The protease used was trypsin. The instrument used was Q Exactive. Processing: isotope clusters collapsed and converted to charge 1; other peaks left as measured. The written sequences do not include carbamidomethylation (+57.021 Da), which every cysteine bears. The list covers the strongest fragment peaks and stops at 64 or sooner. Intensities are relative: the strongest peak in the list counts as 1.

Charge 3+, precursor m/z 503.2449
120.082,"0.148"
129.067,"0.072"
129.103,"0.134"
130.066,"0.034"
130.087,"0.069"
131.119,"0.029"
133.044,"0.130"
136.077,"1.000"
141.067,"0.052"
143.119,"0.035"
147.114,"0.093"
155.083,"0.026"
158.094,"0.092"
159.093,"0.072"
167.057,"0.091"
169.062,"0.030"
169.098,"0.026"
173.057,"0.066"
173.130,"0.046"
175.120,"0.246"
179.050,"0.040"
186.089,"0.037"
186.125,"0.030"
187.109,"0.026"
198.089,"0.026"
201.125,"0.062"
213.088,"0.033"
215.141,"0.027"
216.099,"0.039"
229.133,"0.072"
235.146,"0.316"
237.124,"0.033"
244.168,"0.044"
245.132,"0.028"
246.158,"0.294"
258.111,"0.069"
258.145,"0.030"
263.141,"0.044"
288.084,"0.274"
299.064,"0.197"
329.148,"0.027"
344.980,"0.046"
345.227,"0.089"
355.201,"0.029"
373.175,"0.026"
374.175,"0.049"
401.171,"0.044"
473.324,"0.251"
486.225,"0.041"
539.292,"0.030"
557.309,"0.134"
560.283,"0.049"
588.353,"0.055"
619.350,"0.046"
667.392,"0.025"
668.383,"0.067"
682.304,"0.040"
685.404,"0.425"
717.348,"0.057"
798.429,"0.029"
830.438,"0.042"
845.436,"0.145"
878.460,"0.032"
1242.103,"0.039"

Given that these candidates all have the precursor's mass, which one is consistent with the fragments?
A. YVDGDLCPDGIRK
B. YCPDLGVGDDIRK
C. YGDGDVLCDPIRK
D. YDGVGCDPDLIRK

A fits best. Looking at matched b and y ions, we get 6 for A, 1 for B, 1 for C and 1 for D.

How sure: 0.99
Identified fragments: 129.103 is y1-H2O, 130.087 is y1-NH3, 133.044 is immonium C(cam), 136.077 is immonium Y, 147.114 is y1, 173.057 is internal DG, 213.088 is internal PD, 235.146 is a2, 245.132 is b2-H2O, 263.141 is b2, 288.084 is internal DGD, 401.171 is internal DGDL, 473.324 is y4, 588.353 is y5, 667.392 is y6-H2O, 668.383 is y6-NH3, 685.404 is y6, 845.436 is y7